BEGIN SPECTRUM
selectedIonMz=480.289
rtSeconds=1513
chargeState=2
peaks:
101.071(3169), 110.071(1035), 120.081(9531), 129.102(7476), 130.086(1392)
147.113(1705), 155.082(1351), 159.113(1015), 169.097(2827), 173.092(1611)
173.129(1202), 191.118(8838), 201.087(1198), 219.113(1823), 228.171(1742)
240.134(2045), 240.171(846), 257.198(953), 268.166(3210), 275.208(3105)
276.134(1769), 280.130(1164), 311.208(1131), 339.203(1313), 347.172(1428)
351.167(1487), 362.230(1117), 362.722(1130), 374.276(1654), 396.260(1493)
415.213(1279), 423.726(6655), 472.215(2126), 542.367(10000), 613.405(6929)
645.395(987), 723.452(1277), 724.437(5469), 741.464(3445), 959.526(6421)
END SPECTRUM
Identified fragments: imm Q at 101.071, imm F at 120.081, y1-H2O at 129.102, y1-NH3 at 130.086, y1 at 147.113, int AP at 169.097, a2 at 191.118, b2 at 219.113, int VK at 228.171, int APA at 240.134, y2-H2O at 257.198, int PAV at 268.166, y2 at 275.208, int FQ at 276.134, int APAV at 339.203, b3 at 347.172, y7-NH3 2+ at 362.722, y3 at 374.276, int PAVK at 396.260, y5 at 542.367, y6 at 613.405, y7-NH3 at 724.437, y7 at 741.464
Sequences that fit:
1. AFQAPAVKK [very strong, 99%]
Modified residues: none; Theoretical neutral mass: 958.5600 Da; Matched intensity: 72%; Backbone bonds with an ion: 6 of 8; Neutral mass: 958.563 Da; Stretches of unproven order: A1-F2, P5-A6

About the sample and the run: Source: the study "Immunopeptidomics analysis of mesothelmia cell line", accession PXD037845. The sample comes from Homo sapiens. Protease: none. The instrument used was Orbitrap Fusion.